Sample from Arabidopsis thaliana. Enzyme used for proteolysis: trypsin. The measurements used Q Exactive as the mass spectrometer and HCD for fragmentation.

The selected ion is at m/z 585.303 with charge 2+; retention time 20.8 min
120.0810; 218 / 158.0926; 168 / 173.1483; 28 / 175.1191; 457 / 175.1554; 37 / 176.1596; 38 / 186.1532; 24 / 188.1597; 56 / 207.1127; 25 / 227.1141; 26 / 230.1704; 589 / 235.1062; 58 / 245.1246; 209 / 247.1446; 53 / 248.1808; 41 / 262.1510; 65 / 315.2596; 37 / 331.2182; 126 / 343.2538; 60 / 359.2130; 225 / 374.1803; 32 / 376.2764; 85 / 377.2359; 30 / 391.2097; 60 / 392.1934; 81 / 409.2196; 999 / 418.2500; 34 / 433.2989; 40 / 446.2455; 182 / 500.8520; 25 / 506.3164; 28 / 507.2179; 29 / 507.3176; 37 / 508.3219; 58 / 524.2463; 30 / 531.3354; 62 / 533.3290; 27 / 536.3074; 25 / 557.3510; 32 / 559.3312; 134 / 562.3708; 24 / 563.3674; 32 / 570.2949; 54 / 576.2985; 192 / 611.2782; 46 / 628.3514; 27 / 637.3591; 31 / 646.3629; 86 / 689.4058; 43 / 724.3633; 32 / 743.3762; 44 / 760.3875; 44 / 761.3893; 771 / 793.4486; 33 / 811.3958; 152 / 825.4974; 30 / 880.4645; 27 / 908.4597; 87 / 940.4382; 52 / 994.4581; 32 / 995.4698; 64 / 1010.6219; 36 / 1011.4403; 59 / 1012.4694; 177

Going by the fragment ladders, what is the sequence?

The precursor at m/z 585.303 with charge 2+ has a neutral mass of 1168.591 Da.

y-ion series, C-terminus onward, starting at 19.018 (water plus a proton):
y1 175.1191: +156.1013 = R
y2 262.1510: +87.0319 = S
y3 409.2196: +147.0686 = F
y4 524.2463: +115.0267 = D
y5 611.2782: +87.0319 = S
y6 724.3633: +113.0851 = L/I
y7 811.3958: +87.0325 = S
Interval from the last y ion to the full peptide (MH+): 358.20 = E with the terminal +229.16

Beginning at a proton (1.007), read the b ions from the N-terminus:
b1 359.2130: +358.2057 = E with the terminal +229.16
b2 446.2455: +87.0325 = S
b3 559.3312: +113.0857 = L/I
b4 646.3629: +87.0317 = S
b5 761.3893: +115.0264 = D
b6 908.4597: +147.0704 = F
From the last b ion to the whole peptide (MH+ - H2O): 243.13 = a gap, perhaps R + S

The matched sequence, [TMT6plex]-ESLSDFSR, has a theoretical mass of 1168.593 Da. Note that the steps do not separate L from I.

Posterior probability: 99%
What each peak is: 120.0810 F immonium, 158.0926 y1-NH3, 175.1191 y1, 207.1127 int. FS-CO, 230.1704 cleaved tag, 235.1062 int. FS, 245.1246 y2-NH3, 262.1510 y2, 331.2182 a1, 359.2130 b1, 391.2097 y3-H2O, 392.1934 y3-NH3, 409.2196 y3, 418.2500 a2, 446.2455 b2, 507.2179 y4-NH3, 524.2463 y4, 531.3354 a3, 559.3312 b3, 576.2985 p-H2O(2+), 611.2782 y5, 628.3514 b4-H2O, 646.3629 b4, 724.3633 y6, 743.3762 b5-H2O, 761.3893 b5, 811.3958 y7, 880.4645 a6, 908.4597 b6